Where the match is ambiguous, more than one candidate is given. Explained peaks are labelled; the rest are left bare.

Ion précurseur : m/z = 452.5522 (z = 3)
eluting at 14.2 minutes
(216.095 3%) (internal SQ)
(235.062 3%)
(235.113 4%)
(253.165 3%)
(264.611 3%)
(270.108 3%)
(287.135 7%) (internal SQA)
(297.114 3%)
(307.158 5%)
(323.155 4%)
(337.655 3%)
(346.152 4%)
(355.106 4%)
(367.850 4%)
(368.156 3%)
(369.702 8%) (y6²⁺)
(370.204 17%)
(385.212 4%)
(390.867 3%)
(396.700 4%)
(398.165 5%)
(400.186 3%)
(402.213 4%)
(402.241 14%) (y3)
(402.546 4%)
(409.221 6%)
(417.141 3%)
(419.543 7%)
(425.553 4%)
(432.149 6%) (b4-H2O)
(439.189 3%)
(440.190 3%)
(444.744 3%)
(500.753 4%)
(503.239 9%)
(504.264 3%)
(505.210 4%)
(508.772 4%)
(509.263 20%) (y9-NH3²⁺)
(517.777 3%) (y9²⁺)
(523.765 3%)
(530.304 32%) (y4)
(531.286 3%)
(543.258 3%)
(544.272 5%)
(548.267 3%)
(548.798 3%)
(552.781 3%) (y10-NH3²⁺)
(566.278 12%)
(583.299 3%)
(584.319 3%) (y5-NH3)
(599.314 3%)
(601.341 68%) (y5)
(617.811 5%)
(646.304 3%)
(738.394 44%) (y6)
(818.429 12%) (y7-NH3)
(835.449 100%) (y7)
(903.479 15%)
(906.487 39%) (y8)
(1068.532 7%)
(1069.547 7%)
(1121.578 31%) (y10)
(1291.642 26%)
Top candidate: SM[+15.9949]SQAPHAQNLR
Est. probability: 99%
Molecular formula: C54H90N20O19S
Theoretical neutral mass: 1354.6412 Da
Precursor mass error: -4.7 ppm
Bond coverage: 8 of 11
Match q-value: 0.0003
Protein: Acetyl-CoA acetyltransferase (CCNA_00544, A0A0H3C5Q0)
Location: 117-128
Species: Caulobacter vibrioides
Termini: one end was not made by the enzyme
Order not shown by the fragments: S1-M2, N10-R12

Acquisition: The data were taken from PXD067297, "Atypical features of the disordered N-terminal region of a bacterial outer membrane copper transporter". The biological material was derived from Caulobacter vibrioides NA1000. Sample conditions: strain: NA1000; medium: PYE. enzyme=trypsin. Acquired on timsTOF Pro.